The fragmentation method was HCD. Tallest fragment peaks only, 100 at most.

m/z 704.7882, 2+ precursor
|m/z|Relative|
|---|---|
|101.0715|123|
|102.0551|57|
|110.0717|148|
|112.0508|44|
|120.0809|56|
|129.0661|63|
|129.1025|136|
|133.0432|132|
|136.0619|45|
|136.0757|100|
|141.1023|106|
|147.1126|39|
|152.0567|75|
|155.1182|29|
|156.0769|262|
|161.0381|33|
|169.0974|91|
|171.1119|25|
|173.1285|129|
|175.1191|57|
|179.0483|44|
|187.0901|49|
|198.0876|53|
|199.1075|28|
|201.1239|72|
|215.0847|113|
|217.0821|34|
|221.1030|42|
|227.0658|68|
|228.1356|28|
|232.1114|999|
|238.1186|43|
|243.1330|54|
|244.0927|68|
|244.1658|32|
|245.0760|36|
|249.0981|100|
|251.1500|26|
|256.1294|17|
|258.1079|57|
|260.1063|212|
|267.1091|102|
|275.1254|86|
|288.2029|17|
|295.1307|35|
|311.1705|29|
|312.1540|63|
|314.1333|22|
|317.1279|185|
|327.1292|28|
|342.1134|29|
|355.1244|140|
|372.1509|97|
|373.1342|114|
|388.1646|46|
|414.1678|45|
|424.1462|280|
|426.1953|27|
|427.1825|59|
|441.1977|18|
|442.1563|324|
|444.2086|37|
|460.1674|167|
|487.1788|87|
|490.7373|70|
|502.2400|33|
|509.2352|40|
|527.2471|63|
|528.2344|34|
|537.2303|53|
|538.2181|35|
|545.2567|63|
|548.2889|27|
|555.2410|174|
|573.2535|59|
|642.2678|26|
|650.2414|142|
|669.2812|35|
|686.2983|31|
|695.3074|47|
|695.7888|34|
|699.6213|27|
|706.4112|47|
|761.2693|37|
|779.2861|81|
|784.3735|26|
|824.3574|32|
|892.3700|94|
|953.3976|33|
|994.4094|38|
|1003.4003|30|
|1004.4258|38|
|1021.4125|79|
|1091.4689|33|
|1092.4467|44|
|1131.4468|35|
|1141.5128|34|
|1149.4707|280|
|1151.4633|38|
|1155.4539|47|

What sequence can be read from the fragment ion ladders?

Charge 2+ and m/z 704.7882 put the neutral mass of the precursor at 1407.562 Da.

From a start of water plus a proton (19.018), the y ions read from the C-terminal end:
y1 156.0769: +137.0591 = H
y3 372.1509: +216.0740 = a gap, perhaps D + T, or E + S
y4 487.1788: +115.0279 = D
y5 650.2414: +163.0626 = Y
y6 779.2861: +129.0447 = E
y7 892.3700: +113.0839 = L/I
y8 1021.4125: +129.0425 = E
y9 1092.4467: +71.0342 = A
y10 1149.4707: +57.0240 = G
Intact peptide (MH+) less the final y ion: 259.10 = a gap, perhaps C(+57.02) + V, or M + Q

The b series is read from the N-terminus and starts from a proton (1.007):
b2 260.1063: +259.0990 = a gap, perhaps C(+57.02) + V, or M + Q
b3 317.1279: +57.0216 = G
b4 388.1646: +71.0367 = A

Result: [259.0990]GAELEYD[216.0740]H, incomplete where a mass is shown. Mass does not tell L from I, so L stands for either.

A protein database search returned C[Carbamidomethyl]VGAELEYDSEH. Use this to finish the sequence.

- C[Carbamidomethyl]V: calculated 259.099, observed 259.0990
- SE: calculated 216.075, observed 216.0740
Total: 1407.561 Da calculated, 1407.562 Da from the precursor.

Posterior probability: 99%
Peaks accounted for:
101.0715 → GA-CO internal
102.0551 → imm E
110.0717 → imm H
129.0661 → GA internal
133.0432 → a1
136.0757 → imm Y
156.0769 → y1
217.0821 → SE internal
228.1356 → VGA internal
232.1114 → a2
243.1330 → EL internal
258.1079 → GAE internal
260.1063 → b2
267.1091 → y2-H2O
317.1279 → b3
372.1509 → y3
388.1646 → b4
487.1788 → y4
650.2414 → y5
695.7888 → precursor-H2O++
761.2693 → y6-H2O
779.2861 → y6
892.3700 → y7
1003.4003 → y8-H2O
1021.4125 → y8
1092.4467 → y9
1149.4707 → y10